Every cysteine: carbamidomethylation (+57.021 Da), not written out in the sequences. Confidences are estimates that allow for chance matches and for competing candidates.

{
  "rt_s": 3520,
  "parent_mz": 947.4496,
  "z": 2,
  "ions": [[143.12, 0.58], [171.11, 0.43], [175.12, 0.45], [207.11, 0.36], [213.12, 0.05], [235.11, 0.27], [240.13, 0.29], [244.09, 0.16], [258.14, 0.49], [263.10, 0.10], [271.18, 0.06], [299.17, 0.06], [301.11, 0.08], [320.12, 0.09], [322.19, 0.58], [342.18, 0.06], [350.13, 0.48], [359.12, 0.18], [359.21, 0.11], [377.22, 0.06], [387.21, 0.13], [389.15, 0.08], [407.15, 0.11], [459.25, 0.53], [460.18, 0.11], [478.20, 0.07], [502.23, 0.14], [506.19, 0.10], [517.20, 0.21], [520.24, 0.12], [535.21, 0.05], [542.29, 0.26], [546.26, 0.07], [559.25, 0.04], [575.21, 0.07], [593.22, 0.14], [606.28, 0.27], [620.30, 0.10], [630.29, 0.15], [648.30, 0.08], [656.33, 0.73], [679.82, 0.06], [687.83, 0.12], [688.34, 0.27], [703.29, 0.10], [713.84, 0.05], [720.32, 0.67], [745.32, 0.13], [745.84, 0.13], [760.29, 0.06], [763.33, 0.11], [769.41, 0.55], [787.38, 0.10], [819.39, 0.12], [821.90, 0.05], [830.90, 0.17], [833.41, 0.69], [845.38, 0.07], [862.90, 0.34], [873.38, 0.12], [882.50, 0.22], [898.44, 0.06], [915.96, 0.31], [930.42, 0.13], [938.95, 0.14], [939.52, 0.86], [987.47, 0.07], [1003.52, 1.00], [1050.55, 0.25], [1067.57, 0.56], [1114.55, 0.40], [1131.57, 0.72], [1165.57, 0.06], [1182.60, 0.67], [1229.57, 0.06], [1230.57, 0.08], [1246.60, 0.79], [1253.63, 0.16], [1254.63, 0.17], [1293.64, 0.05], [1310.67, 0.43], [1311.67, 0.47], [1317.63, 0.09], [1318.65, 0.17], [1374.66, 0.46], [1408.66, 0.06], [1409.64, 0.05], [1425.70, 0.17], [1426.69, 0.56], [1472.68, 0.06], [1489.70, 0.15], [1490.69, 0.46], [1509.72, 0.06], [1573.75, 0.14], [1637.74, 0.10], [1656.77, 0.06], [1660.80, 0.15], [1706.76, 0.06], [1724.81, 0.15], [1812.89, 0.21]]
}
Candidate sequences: {"GISFDGADQGLLNM[Oxidation]HFR": "confident"}
Formula: C82H124N24O26S | Monoisotopic mass: 1892.8839 Da | Mass error: +0.4 ppm | Intensity explained: 71% | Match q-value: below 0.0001 | Organism: Sordaria macrospora | Residues the ladder does not order: G1-I2, F4-D5, G10-L11
Interpreted peaks: {"143.12": "a2", "171.11": "b2", "175.12": "y1", "207.11": "int(SF-CO)", "235.11": "int(SF)", "240.13": "b3-H2O", "244.09": "int(DQ)", "258.14": "b3", "263.10": "int(FD)", "299.17": "int(QGL)", "301.11": "int(DQG)", "320.12": "int(FDG)", "322.19": "y2", "350.13": "int(SFD)", "359.12": "int(DGAD)", "387.21": "b4-H2O", "407.15": "int(SFDG)", "459.25": "y3", "502.23": "b5-H2O", "520.24": "b5", "542.29": "y4-CH4SO", "559.25": "b6-H2O", "606.28": "y4", "620.30": "a7", "630.29": "b7-H2O", "648.30": "b7", "656.33": "y5-CH4SO", "687.83": "y12 2+", "720.32": "y5", "763.33": "b8", "769.41": "y6-CH4SO", "833.41": "y6", "873.38": "b9-H2O", "882.50": "y7-CH4SO", "939.52": "y8-CH4SO", "1003.52": "y8", "1067.57": "y9-CH4SO", "1114.55": "y9-NH3", "1131.57": "y9", "1182.60": "y10-CH4SO", "1229.57": "y10-NH3", "1230.57": "y10-NH3 isotope", "1246.60": "y10", "1310.67": "y12-CH4SO", "1311.67": "y12-CH4SO isotope", "1317.63": "y11", "1374.66": "y12", "1706.76": "y15-NH3"}

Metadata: Derived from Sordaria macrospora. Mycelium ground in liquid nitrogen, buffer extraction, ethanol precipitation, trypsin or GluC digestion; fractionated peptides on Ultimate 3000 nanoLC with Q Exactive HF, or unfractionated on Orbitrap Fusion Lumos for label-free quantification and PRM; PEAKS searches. Digestion protease: trypsin.